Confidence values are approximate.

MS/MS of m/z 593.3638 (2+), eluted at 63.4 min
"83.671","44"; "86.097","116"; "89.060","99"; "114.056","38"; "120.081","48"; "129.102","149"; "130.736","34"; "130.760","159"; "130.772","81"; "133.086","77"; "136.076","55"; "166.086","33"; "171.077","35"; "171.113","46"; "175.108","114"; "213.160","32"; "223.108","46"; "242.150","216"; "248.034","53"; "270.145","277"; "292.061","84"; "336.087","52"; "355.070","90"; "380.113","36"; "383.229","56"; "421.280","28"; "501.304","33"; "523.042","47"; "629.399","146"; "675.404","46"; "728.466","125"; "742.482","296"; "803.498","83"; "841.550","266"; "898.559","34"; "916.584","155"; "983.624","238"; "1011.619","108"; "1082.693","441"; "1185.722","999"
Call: [Acetyl]-AGVLKKTTGLVG, probability 99%
Elemental formula: C53H96N14O16; Error: +0.1 ppm; Matched intensity: 48%; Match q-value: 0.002; From protein: NADH dehydrogenase [ubiquinone] 1 alpha subcomplex subunit 5 (NDUFA5, Q16718); Taxon: Homo sapiens; Order not fixed by the main ion series: K6-L10, V11-G12
Peak labels: 86.097 L/I immonium | 114.056 b1 | 171.077 b2 | 175.108 y2 | 242.150 a3 | 270.145 b3 | 383.229 b4 | 675.404 y7 | 803.498 y8 | 916.584 y9 | 983.624 a10 | 1011.619 b10 | 1185.722 precursor

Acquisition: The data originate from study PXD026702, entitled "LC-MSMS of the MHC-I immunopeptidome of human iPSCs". Derived from Homo sapiens. Sample details: strain: Fibro-iPSC; material: cells; treatment: untreated; extract: MHC class I immunoprecipitation (W6/32). Note that the peptides were measured with no protease digestion. Which instrument? Q Exactive HF.